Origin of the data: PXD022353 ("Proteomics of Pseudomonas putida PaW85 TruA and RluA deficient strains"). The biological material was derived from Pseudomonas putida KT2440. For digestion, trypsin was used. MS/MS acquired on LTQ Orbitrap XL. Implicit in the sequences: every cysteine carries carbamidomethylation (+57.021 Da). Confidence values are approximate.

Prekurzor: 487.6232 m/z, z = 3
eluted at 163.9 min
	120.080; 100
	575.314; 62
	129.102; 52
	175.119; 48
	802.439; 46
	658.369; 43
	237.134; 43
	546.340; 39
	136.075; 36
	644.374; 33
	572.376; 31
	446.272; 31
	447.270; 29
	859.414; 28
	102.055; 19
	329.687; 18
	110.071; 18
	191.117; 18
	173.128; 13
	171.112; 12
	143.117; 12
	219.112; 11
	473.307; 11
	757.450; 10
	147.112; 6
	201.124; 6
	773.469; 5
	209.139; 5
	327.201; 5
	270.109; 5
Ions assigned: y1 +R 175.12, y4 +ASL 446.27, y5 +E 575.31, y8 +GGI 802.44, b2 +HV 237.13, b4 +PI 447.27, b5 +V 546.34, b8 +LGG 773.47, a2 209.14, int(LG-CO) 143.12, int(LG) 171.11, int(SL-CO) 173.13, int(SL) 201.12, int(VLGG) 327.20, imm. E 102.06, imm. H 110.07
Putative IDs:
  HVPIVLGGIEASLR, 0.99
Modified residues: none
Formula: C66H113N19O18
Calculated monoisotopic mass: 1459.8511 Da
Share of listed intensity explained: 49%
Bonds covered: 8 of 13
Protein match: UPF0313 protein PP_4872 (PP_4872, Q88DF3)
Protein positions: 148-161
Protein's organism: Pseudomonas putida
Precursor neutral mass: 1459.848 Da